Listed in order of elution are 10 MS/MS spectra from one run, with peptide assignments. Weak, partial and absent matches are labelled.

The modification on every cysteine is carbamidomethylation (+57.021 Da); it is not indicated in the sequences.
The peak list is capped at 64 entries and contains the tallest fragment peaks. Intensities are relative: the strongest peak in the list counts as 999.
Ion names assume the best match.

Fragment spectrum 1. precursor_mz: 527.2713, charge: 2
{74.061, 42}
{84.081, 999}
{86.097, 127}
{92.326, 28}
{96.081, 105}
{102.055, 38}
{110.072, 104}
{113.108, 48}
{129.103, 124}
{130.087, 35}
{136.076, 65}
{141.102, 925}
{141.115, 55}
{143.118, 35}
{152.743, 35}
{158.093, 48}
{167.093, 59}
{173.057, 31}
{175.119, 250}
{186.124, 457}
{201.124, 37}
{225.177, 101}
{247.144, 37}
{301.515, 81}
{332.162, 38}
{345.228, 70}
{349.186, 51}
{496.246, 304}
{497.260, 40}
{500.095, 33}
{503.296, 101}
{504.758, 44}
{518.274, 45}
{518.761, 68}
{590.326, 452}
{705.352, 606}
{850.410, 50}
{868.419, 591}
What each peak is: no ion series assigned
Peptide: unknown
Measured neutral mass: 1052.528 Da

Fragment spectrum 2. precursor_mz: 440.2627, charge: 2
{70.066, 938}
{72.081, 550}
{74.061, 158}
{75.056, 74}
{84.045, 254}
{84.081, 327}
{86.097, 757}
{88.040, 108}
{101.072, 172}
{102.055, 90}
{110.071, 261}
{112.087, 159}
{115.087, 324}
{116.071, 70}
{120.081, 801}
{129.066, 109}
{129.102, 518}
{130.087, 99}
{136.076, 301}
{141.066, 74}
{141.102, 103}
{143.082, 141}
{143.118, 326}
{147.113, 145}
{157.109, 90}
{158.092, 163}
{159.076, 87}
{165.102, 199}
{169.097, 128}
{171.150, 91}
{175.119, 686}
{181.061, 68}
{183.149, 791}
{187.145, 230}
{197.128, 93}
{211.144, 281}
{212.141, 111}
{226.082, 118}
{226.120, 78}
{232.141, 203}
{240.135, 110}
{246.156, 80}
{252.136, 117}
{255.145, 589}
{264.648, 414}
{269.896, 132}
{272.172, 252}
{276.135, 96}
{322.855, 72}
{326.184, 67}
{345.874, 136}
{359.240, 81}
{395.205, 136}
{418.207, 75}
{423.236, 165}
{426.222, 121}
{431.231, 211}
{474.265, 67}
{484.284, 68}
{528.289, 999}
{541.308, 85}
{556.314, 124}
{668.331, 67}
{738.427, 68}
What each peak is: no ion series assigned
Peptide: unknown
Measured neutral mass: 878.511 Da

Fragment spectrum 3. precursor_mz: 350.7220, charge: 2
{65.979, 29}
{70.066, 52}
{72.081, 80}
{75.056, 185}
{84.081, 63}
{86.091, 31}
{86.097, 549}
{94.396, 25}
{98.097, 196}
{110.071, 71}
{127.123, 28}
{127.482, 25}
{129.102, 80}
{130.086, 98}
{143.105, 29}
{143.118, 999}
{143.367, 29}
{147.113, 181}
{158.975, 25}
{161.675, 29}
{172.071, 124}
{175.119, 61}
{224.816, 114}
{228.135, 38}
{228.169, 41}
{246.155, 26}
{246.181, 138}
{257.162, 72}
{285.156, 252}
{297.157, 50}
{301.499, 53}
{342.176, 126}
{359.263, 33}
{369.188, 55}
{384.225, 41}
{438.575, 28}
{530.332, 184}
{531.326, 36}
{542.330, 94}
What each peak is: 147.113 [y(1)] | 246.181 [y(2)] | 359.263 [y(3)] | 285.156 [b(3)] | 342.176 [b(4)] | 129.102 [y(1)-H2O] | 130.086 [y(1)-NH3] | 228.169 [y(2)-H2O] | 257.162 [a(3)] | 228.135 [int VAG] | 72.081 [Imm-V] | 84.081 [Imm-K-NH3] | 86.097 [Imm-L/I]
Peptide: NVAGLVK
Probability correct: 45%
Measured neutral mass: 699.429 Da

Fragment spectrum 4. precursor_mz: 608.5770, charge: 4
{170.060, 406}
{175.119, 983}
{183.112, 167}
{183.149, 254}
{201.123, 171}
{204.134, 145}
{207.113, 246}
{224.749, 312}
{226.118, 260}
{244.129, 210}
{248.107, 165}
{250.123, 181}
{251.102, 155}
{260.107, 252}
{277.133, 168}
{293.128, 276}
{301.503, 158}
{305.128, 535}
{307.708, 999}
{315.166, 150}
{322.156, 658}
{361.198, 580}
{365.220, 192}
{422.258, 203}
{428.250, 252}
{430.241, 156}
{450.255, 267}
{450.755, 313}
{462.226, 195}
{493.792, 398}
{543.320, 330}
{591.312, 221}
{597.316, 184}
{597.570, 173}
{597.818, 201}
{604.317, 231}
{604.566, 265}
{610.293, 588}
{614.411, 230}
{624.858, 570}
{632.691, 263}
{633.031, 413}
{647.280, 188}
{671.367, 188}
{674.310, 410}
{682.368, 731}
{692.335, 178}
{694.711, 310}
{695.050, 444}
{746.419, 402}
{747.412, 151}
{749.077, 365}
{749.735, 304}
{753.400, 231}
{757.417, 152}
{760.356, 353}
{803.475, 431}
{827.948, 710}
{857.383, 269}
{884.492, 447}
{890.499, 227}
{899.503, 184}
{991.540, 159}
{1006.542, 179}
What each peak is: no ion series assigned
Peptide: no confident match
Measured neutral mass: 2430.279 Da

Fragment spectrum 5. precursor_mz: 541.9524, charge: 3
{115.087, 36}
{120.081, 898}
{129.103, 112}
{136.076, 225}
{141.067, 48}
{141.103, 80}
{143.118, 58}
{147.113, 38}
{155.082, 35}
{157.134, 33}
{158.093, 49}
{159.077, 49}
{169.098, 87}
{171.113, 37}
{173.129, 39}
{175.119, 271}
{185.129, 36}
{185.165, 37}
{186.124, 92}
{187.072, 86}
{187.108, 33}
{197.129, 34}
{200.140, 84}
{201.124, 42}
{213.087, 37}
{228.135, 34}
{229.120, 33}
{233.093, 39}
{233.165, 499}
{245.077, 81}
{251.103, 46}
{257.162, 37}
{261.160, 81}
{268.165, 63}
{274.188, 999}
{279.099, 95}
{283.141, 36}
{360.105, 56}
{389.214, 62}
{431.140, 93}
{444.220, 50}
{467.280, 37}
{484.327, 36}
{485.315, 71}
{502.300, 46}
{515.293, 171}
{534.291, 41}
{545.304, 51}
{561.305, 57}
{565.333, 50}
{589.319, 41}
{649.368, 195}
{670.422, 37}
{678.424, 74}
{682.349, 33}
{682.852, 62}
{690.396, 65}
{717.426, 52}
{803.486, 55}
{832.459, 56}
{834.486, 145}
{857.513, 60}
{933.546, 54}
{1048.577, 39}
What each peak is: no ion series assigned
Peptide: unassigned
Measured neutral mass: 1622.835 Da

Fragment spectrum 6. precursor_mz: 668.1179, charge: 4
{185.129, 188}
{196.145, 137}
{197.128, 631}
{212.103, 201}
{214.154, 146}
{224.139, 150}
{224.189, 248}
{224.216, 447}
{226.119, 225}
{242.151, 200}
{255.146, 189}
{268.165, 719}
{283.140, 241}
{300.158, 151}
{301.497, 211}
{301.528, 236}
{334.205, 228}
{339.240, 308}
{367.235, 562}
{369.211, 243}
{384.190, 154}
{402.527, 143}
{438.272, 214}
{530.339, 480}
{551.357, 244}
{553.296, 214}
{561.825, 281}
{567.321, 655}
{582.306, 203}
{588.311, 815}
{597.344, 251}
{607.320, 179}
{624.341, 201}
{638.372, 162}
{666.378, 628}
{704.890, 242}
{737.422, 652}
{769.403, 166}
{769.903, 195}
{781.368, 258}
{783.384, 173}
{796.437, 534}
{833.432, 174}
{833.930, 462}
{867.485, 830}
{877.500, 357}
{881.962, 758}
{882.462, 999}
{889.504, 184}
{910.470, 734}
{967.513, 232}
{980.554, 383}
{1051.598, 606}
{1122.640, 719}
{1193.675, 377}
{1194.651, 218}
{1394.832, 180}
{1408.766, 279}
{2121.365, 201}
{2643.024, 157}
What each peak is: no ion series assigned
Peptide: none found
Measured neutral mass: 2668.442 Da

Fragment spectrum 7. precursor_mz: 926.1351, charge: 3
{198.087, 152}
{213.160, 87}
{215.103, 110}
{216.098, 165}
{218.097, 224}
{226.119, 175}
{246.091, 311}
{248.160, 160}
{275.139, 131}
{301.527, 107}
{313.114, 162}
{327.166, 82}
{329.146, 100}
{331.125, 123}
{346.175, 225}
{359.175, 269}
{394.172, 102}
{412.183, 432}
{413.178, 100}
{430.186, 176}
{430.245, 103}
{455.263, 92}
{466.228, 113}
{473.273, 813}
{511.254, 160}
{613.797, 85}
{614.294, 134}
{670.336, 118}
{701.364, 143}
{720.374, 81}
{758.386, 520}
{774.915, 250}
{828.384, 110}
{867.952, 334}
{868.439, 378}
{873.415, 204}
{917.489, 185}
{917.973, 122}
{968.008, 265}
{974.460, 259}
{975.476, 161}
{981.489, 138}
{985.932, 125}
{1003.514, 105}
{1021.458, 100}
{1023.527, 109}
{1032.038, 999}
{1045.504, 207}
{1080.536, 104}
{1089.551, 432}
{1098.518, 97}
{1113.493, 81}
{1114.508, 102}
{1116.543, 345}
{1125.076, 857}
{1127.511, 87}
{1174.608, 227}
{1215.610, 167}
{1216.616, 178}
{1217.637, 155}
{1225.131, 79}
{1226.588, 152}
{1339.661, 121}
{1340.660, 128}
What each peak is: no ion series assigned
Peptide: no peptide assigned
Measured neutral mass: 2775.383 Da

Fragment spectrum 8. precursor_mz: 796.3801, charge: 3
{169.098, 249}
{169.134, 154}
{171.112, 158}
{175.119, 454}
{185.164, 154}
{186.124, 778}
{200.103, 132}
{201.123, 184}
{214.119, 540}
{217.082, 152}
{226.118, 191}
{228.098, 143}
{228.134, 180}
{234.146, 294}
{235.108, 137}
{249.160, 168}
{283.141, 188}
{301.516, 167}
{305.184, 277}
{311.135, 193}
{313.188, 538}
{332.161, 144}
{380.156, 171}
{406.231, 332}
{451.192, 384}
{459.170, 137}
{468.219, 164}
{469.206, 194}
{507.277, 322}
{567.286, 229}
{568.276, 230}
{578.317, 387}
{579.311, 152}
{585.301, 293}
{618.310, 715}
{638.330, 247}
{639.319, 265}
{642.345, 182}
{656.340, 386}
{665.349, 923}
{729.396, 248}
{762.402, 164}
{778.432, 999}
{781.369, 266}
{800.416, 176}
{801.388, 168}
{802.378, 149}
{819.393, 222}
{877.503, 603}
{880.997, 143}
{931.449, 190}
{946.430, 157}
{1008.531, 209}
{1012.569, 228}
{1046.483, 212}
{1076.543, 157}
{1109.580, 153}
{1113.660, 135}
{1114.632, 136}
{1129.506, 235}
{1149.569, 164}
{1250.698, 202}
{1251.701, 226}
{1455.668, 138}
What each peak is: 234.146 [y(2)] | 305.184 [y(3)] | 618.310 [y(6)] | 781.369 [y(7)] | 1129.506 [y(10)] | 228.134 [b(3)] | 946.430 [b(10)]
Peptide: AGVEQADGFAVNVSNFYPTDASK
Probability correct: 90%
Theoretical neutral mass: 2386.1077 Da
Measured neutral mass: 2386.118 Da

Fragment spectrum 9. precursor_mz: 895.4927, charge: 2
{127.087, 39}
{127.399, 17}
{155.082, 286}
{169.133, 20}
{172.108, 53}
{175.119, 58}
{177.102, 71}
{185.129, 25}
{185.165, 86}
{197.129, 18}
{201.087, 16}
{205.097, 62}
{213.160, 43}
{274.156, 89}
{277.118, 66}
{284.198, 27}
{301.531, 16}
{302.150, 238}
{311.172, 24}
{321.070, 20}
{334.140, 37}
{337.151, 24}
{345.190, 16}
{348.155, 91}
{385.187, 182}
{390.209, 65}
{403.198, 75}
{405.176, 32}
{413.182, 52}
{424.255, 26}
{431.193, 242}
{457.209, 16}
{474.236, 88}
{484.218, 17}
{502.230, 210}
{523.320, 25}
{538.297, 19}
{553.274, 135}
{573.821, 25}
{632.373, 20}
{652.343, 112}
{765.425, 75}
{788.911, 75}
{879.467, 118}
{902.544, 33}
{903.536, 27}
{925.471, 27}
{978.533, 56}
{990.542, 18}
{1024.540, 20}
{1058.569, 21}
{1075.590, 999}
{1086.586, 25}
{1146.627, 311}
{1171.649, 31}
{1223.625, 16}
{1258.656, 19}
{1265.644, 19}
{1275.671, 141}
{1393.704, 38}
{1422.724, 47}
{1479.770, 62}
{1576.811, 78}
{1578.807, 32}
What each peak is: 175.119 [y(1)] | 390.209 [y(3)] | 553.274 [y(4)] | 652.343 [y(5)] | 765.425 [y(6)] | 879.467 [y(7)] | 978.533 [y(8)] | 1075.590 [y(9)] | 538.297 [y(9)++] | 1146.627 [y(10)] | 573.821 [y(10)++] | 1275.671 [y(11)] | 1422.724 [y(12)] | 1479.770 [y(13)] | 1576.811 [y(14)] | 788.911 [y(14)++] | 213.160 [b(2)] | 1024.540 [b(10)] | 1058.569 [y(9)-NH3] | 1258.656 [y(11)-NH3] | 185.165 [a(2)] | 127.087 [int PG-CO] | 155.082 [int PG] | 169.133 [int VP-CO] | 177.102 [int GF-CO] | 197.129 [int VP] | 201.087 [int EA] | 205.097 [int GF] | 277.118 [int FE] | 302.150 [int PGF] | 311.172 [int PVN] | 334.140 [int GFE] | 348.155 [int FEA] | 405.176 [int GFEA] | 424.255 [int PVNL] | 431.193 [int PGFE] | 502.230 [int PGFEA] | 523.320 [int PVNLV]
Peptide: LVPGFEAPVNLVYSQR isolated at M+1
Probability correct: 90%
Theoretical neutral mass: 1787.9570 Da
Measured neutral mass: 1788.971 Da (M+1 peak)

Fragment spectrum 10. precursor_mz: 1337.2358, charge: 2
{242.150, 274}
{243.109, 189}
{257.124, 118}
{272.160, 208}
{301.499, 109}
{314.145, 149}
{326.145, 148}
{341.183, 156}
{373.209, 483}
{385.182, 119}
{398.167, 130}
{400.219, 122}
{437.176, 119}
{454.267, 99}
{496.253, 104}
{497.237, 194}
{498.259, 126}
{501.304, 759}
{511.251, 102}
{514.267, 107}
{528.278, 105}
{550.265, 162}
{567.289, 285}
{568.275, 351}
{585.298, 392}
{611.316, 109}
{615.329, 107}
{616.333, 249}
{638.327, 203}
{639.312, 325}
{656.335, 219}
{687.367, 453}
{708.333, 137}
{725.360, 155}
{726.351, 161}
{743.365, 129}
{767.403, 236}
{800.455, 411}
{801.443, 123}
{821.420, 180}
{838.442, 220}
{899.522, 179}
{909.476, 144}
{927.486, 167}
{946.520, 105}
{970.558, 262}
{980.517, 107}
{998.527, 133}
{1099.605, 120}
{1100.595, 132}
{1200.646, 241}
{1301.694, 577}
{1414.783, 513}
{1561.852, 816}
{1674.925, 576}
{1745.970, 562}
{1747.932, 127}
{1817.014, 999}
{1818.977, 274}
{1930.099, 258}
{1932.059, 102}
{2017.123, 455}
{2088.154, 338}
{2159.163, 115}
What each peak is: no ion series assigned
Peptide: no reliable match
Measured neutral mass: 2672.457 Da

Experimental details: Sampled organism(s): Streptomyces peucetius subsp. caesius. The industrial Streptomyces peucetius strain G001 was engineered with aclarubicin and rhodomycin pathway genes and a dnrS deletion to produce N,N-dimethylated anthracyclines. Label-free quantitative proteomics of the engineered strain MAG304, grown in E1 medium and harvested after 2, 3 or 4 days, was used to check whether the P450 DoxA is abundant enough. Proteolysis: trypsin. The fragmentation method was HCD, and the measurements were made on Q Exactive HF.